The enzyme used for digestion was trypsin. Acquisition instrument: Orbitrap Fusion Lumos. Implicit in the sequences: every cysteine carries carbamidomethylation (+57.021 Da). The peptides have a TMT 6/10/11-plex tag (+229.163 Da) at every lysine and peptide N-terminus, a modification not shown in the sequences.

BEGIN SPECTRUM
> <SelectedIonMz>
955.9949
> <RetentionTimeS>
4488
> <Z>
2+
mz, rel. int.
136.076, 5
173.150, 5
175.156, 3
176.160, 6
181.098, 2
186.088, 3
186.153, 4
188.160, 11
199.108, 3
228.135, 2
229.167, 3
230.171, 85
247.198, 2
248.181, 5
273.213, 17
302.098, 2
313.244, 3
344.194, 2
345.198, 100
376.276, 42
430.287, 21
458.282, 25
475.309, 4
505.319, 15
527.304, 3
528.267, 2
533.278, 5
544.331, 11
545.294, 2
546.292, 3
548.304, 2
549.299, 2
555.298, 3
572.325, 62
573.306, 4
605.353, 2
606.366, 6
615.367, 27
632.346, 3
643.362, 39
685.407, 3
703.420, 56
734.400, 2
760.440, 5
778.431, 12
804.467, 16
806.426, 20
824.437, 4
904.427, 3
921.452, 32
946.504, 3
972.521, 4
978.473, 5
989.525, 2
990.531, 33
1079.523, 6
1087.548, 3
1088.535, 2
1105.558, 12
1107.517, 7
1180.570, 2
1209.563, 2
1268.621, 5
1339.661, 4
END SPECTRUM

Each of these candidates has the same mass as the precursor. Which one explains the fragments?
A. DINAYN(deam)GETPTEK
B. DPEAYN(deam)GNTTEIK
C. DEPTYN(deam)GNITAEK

A
Matched b and y ion counts: 17 for A, 2 for B and 3 for C.

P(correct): 0.99
Marked peaks: b1 (345.198), tag ion (230.171), b3 (572.325), y4 (703.420), y1 (376.276), b4 (643.362), y7 (990.531), b6 (921.452), a4 (615.367), b2 (458.282), a2 (430.287), b5 (806.426), y5 (804.467), y2 (505.319), a5 (778.431), y8 (1105.558), a3 (544.331), b8 (1107.517), y3 (606.366), a8 (1079.523), y9 (1268.621), b7 (978.473), immonium Y (136.076), y7-H2O (972.521), y10 (1339.661), b6-NH3 (904.427), y8-H2O (1087.548), int NA (186.088), int TP (199.108), b3-NH3 (555.298), y4-H2O (685.407), y8-NH3 (1088.535), int TP-H2O (181.098), int IN (228.135), int N(deam)GE (302.098)